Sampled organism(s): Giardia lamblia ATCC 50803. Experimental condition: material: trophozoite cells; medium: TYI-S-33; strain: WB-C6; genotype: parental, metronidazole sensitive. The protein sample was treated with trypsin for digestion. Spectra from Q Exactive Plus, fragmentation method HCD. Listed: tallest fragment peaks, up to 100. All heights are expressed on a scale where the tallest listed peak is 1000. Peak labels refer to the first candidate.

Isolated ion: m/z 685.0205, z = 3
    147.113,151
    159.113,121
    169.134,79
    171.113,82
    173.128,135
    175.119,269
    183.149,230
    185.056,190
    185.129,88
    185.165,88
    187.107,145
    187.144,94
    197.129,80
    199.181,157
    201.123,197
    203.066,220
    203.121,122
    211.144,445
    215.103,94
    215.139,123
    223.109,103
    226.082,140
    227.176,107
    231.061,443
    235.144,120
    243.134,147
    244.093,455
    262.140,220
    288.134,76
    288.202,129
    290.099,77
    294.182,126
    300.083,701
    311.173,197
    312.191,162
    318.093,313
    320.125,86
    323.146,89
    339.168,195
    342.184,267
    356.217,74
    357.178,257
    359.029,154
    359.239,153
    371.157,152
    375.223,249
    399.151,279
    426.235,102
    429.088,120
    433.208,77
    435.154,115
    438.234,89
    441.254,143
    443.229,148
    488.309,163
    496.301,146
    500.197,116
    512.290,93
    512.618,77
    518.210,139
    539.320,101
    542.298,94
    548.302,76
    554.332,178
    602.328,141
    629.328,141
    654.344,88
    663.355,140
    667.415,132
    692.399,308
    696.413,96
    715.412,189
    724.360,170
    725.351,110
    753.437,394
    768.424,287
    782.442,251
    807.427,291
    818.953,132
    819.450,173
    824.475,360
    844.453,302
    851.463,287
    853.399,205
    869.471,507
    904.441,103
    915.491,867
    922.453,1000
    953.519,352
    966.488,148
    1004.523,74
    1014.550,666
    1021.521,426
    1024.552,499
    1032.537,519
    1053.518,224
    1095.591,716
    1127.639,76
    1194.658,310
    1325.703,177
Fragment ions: y(1) at 175.12, y(2) at 288.20, y(3) at 359.24, y(4) at 496.30, y(6) at 696.41, y(7) at 753.44, y(8) at 824.48, y(9) at 953.52, y(10) at 1024.55, y(11) at 1095.59, y(11)(2+) at 548.30, y(12) at 1194.66, y(13) at 1325.70, y(13)(2+) at 663.36, y(15)(2+) at 768.42, y(16)(2+) at 818.95, b(2) at 231.06, b(3) at 318.09, b(5) at 518.21, y(13)-H2O(2+) at 654.34, b(3)-H2O at 300.08, b(4)-H2O at 399.15, b(5)-H2O at 500.20, a(2) at 203.07, a(3) at 290.10, int(TPL-H2O) at 294.18, int(TPL) at 312.19, int(PLM) at 342.18, int(PLMV) at 441.25, int(TPLM) at 443.23, int(PLMVA) at 512.29, y(16)(2+)+i at 819.45
ID: DDSVTPLMVAAEAGSIHALR [secure]
Modifications: none
Elemental formula: C87H145N25O30S
Monoisotopic mass: 2052.0310 Da
Mass error: +4.2 ppm
Share of listed intensity explained: 36%
Cleavages seen: 16 of 19
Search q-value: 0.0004
Stretches of unproven order: P6-L7, S15-I16
Likely co-fragmented peptide: ENIVAELNEALR/2 at m/z 685.87, with b(2) at 244.09, b(3) at 357.18, y(5) at 602.33, y(6) at 715.41, y(7) at 844.45, y(8) at 915.49, y(10) at 1127.64